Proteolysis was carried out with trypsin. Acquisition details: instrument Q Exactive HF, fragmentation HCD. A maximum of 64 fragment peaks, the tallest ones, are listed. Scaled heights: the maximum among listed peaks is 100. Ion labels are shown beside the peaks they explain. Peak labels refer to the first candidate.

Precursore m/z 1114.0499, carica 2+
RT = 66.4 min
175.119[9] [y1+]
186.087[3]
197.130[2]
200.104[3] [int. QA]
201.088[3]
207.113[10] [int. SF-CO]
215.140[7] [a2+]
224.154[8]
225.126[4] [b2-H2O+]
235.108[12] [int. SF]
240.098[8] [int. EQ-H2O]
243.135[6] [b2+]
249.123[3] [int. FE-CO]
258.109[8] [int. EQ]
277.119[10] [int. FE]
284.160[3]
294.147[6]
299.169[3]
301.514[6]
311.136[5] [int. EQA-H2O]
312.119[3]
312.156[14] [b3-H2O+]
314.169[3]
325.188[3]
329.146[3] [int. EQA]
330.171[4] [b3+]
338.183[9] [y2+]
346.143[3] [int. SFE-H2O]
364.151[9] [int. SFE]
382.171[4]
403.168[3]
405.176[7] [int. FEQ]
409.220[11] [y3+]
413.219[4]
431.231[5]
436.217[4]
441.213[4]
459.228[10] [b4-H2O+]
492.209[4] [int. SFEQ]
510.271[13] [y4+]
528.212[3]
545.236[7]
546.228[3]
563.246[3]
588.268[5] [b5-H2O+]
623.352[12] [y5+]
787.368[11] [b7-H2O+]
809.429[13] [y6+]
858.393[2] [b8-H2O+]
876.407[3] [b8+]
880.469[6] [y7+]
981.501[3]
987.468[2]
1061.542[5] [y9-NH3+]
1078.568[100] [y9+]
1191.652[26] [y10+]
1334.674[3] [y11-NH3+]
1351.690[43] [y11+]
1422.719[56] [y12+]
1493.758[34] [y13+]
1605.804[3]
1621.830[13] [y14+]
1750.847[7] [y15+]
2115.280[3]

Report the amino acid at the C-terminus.
Residue: arginine (R).

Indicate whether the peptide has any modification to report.
Yes. Modification list: carbamidomethylation on C9.

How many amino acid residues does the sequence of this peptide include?
Residues: 19.

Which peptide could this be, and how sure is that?
ELSFEQAAC[Carbamidomethyl]LPTAWLTAYR (0.99)

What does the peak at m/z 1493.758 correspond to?
m/z 1493.758 corresponds to y13+, i.e. the last 13 residues (AACLPTAWLTAYR), charge 1+.

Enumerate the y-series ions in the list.
y1, y2, y3, y4, y5, y6, y7, y9, y10, y11, y12, y13, y14 and y15.